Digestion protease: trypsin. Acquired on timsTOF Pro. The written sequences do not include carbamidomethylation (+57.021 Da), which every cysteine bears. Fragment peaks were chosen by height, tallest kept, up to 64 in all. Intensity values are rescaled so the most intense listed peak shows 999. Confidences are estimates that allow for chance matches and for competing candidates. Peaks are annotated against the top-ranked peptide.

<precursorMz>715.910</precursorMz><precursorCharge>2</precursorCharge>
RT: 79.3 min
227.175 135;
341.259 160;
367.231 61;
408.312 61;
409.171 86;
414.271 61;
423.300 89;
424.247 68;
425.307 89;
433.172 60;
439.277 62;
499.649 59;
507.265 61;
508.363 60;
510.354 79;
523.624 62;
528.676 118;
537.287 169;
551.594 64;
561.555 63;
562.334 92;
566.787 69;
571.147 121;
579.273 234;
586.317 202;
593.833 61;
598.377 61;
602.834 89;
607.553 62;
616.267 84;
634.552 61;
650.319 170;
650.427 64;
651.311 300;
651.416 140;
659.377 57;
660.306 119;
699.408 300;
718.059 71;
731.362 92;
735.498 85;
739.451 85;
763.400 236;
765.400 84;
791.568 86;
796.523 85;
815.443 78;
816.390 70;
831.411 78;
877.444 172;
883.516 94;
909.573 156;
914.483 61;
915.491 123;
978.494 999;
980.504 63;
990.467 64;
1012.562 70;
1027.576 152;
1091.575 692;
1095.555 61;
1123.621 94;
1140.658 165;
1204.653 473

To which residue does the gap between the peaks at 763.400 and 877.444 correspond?
Observed difference: 114.044. Matching residue: asparagine (N). Residue mass: 114.043.

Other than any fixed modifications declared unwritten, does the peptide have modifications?
Yes: oxidation on M11.

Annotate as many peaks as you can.
409.171 = y3+ +M[Oxidation]DK, 579.273 = y5+ +GL, 650.319 = y6+ +A, 763.400 = y7+ +I, 877.444 = y8+ +N, 978.494 = y9+ +T, 1091.575 = y10+ +L, 1204.653 = y11+ +L, 602.834 = y11++, 659.377 = y12++ +I, 227.175 = b2+ +LI, 909.573 = b9+, 586.317 = y6-CH4SO+, 1027.576 = y10-CH4SO+, 537.287 = y10-H2O++, 1140.658 = y11-CH4SO+, 593.833 = y11-H2O++, 650.427 = b6-H2O+, 651.416 = b6-NH3+, 433.172 = internal GLM[Oxidation]D

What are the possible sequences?
1. LILLTNIAGLM[Oxidation]DK (0.99)

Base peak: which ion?
m/z 978.494 is y9+: the last 9 residues (TNIAGLMDK), charge 1+.

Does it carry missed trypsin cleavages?
None present.

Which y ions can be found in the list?
y3, y5, y6, y7, y8, y9, y10, y11 and y12.